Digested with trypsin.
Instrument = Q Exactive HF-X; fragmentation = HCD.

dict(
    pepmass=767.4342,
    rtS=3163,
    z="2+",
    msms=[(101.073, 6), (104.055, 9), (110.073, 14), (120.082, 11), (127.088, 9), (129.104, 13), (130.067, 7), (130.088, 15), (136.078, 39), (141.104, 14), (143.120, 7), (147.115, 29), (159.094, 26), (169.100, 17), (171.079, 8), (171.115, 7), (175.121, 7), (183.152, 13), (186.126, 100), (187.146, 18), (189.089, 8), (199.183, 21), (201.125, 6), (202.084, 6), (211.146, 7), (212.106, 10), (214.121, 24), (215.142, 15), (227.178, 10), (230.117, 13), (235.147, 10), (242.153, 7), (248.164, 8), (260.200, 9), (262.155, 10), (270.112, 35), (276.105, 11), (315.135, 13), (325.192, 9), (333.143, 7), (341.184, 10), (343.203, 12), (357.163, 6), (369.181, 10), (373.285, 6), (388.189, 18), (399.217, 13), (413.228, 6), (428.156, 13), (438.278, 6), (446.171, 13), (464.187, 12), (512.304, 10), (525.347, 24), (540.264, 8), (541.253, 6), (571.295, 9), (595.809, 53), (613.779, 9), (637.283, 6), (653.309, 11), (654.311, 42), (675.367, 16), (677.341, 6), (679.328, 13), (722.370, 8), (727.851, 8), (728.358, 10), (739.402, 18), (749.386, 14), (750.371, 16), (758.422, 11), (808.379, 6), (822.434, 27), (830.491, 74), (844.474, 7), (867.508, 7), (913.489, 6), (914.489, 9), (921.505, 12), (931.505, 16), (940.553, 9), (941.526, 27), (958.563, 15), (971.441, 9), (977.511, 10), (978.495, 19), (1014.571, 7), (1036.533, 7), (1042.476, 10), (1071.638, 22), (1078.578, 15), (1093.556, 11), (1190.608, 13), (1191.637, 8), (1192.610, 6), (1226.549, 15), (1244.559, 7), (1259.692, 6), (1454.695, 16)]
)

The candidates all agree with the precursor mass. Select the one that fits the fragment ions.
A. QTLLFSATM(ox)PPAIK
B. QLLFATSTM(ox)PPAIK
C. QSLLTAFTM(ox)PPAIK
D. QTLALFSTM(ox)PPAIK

A.

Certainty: 99%
Ions assigned: a1 (101.073), Imm-M (104.055), Imm-F (120.082), y1-H2O (129.104), y1-NH3 (130.088), y1 (147.115), b2-H2O (212.106), b2 (230.117), y2 (260.200), b3-H2O (325.192), b3 (343.203), b4-H2O (438.278), y5 (525.347), precursor-H2O^2+ (758.422), y8 (844.474), y9-CH4SO (867.508), y9-H2O (913.489), y9-NH3 (914.489), y9 (931.505), y10-CH4SO (1014.571), y10 (1078.578)